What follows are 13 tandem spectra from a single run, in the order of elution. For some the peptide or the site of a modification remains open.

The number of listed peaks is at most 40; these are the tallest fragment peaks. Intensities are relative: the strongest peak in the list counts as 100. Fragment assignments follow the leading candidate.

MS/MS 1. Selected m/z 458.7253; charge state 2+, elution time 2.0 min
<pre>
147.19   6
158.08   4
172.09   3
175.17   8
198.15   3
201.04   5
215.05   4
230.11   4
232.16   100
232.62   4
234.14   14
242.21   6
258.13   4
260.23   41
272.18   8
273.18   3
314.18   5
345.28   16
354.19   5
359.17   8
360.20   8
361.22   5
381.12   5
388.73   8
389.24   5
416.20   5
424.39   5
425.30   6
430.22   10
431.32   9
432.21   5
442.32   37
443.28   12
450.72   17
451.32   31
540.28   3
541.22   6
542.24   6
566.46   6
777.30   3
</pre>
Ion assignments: -
What it could be: no confident match

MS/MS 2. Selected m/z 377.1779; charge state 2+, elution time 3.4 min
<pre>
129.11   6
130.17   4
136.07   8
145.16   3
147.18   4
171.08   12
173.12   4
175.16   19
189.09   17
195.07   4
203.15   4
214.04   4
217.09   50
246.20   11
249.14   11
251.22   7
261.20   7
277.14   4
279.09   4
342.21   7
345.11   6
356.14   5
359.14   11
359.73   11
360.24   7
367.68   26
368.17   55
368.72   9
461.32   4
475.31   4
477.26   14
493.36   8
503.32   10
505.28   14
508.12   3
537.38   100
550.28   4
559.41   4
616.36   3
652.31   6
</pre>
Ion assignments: 175.16 [y1], 246.20 [y2], 505.28 [y5], 652.31 [y6], 249.14 [b2], 508.12 [b5], 368.17 [p-H2O++]
What it could be:
#1 TFGDSAR	45%

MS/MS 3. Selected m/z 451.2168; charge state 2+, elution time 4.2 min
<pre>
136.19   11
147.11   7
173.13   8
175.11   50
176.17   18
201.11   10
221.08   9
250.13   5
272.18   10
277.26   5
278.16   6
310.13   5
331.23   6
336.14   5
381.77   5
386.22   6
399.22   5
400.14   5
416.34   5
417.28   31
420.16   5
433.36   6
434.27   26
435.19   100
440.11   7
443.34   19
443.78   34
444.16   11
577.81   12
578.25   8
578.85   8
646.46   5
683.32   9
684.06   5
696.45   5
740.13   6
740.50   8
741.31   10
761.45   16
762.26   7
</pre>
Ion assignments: -
What it could be: no confident match

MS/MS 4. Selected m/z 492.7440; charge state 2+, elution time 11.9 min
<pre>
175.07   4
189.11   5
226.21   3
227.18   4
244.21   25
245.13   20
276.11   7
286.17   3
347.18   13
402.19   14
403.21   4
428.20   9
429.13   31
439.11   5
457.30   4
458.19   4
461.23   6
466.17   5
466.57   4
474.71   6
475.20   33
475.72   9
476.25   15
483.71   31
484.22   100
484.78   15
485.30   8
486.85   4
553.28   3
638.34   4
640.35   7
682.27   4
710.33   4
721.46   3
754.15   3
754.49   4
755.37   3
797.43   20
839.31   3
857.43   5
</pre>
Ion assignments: 175.07 [y1], 276.11 [y2], 347.18 [y3], 189.11 [b2], 638.34 [b7], 466.17 [b5-H2O], 553.28 [a6], 483.71 [p-H2O++]
What it could be:
#1 TSHASPGATR	30%

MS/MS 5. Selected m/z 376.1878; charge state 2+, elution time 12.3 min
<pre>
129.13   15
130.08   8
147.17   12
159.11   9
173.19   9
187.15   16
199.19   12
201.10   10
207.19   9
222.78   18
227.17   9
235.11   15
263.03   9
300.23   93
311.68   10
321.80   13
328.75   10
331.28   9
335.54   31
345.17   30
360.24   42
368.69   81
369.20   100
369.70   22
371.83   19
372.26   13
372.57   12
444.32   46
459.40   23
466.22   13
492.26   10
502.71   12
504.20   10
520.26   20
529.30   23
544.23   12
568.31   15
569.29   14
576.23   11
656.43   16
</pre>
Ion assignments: -
What it could be: no confident match

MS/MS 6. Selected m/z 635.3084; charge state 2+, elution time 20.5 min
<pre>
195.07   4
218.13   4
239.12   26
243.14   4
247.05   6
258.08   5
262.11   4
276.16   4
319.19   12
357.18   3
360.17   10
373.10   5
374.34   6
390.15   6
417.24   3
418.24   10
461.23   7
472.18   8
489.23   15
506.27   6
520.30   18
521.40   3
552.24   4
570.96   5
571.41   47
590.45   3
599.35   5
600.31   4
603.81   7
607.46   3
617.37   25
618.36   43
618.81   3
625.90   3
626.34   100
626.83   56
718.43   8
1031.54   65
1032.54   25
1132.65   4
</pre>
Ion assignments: 360.17 [y3], 417.24 [y4], 617.37 [y6], 718.43 [y7], 1031.54 [y10], 1132.65 [y11], 239.12 [b2], 552.24 [b5], 599.35 [y6-H2O], 319.19 [b3-NH3], 418.24 [b8-H2O++], 626.34 [p-H2O++], 1032.54 [y10 isotope]
What it could be:
#1 HTPTDTLSGGQR	85%
Modified residues: none
Cleavages seen: 6 of 11

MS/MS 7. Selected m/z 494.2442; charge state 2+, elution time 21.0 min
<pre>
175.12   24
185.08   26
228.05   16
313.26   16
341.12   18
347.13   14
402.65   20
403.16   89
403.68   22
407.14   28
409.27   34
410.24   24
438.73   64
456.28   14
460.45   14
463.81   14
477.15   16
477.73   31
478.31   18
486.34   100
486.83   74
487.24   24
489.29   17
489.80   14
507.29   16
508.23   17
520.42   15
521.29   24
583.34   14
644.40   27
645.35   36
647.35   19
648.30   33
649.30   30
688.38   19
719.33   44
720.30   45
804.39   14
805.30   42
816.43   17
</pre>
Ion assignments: -
What it could be: unidentified

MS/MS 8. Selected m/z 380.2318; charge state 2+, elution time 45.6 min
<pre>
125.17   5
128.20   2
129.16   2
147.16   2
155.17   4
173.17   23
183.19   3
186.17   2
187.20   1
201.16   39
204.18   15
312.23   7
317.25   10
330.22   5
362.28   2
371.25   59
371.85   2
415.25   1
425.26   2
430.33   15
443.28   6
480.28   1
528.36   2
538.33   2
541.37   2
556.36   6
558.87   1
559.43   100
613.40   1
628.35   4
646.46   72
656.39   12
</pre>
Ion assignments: 147.16 [y1], 204.18 [y2], 317.25 [y3], 430.33 [y4], 559.43 [y5], 646.46 [y6], 201.16 [b2], 330.22 [b3], 443.28 [b4], 556.36 [b5], 613.40 [b6], 541.37 [y5-H2O], 628.35 [y6-H2O], 183.19 [b2-H2O], 312.23 [b3-H2O], 425.26 [b4-H2O], 538.33 [b5-H2O], 173.17 [a2], 528.36 [a5], 371.25 [p-H2O++]
What it could be:
#1 LSELLGK	95%
Modified residues: none
Cleavages seen: 6 of 6

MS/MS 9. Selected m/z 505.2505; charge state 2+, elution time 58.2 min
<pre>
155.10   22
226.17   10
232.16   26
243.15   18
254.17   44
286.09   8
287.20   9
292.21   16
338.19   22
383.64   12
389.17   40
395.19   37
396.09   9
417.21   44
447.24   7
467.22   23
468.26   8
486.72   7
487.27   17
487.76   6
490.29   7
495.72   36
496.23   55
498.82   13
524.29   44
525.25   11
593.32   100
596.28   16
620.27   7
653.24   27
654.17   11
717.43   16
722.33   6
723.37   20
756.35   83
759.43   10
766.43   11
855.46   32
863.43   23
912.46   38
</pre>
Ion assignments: -
What it could be: no reliable match

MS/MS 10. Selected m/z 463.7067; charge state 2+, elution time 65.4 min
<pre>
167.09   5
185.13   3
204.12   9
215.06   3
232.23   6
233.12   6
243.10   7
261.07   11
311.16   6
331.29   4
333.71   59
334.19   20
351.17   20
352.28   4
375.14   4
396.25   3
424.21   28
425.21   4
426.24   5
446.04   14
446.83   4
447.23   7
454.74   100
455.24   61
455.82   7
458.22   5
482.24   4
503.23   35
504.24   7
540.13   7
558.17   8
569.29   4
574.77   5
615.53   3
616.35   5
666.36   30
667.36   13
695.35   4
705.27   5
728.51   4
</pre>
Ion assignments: 204.12 [y2], 351.17 [y3], 482.24 [y4], 569.29 [y5], 666.36 [y6], 333.71 [y6++], 261.07 [b2], 243.10 [b2-H2O], 558.17 [b5-H2O], 705.27 [b6-H2O], 454.74 [p-H2O++], 352.28 [y3 isotope], 667.36 [y6 isotope]
What it could be:
#1 EMPSMFGK	90%
Modified residues: none
Cleavages seen: 5 of 7

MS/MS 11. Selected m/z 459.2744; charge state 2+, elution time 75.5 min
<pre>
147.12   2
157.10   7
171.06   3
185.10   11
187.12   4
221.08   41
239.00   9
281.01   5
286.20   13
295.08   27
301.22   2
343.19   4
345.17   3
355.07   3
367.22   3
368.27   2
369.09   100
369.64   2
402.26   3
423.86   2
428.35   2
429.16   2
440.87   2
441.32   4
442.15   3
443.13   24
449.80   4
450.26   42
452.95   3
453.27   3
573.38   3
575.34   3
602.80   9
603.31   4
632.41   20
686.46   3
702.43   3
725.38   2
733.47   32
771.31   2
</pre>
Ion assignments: 147.12 [y1], 575.34 [y5], 632.41 [y6], 733.47 [y7], 367.22 [y7++], 185.10 [b2], 286.20 [b3], 343.19 [b4], 771.31 [b8], 157.10 [a2], 450.26 [p-H2O++]
What it could be:
#1 AITGIPAFK	65%

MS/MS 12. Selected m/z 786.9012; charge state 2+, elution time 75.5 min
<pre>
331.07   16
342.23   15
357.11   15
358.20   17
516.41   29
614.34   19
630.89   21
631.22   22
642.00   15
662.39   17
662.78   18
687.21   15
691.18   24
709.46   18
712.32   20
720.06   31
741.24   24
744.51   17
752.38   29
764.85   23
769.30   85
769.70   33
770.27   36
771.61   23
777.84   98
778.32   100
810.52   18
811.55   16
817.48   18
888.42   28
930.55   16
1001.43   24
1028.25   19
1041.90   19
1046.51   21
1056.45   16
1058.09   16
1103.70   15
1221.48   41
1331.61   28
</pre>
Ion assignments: 358.20 [y3], 516.41 [y5], 888.42 [y8], 1001.43 [y9], 1331.61 [y12], 777.84 [p-H2O++]
What it could be:
#1 LQTQTLDAWASNPK	40%

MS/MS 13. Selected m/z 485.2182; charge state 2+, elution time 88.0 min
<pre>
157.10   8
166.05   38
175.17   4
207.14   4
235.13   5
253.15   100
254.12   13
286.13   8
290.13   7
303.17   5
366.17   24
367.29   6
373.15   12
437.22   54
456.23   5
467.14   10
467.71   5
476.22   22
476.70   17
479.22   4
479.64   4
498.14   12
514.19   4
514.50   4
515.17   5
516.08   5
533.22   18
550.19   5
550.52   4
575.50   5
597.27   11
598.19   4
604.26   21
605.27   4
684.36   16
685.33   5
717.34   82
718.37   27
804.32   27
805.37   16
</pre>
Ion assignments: -
What it could be: no reliable match

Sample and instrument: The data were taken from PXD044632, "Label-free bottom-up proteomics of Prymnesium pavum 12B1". The sample was prepared from Prymnesium parvum. Experimental condition: strain: 12B1; material: lyophilized cell pellet; extract: tryptic peptides (urea/SDS lysate). Proteolysis: trypsin. Fragmentation: CID; instrument: Orbitrap Fusion. Expect fragment mass errors of up to 0.5 m/z.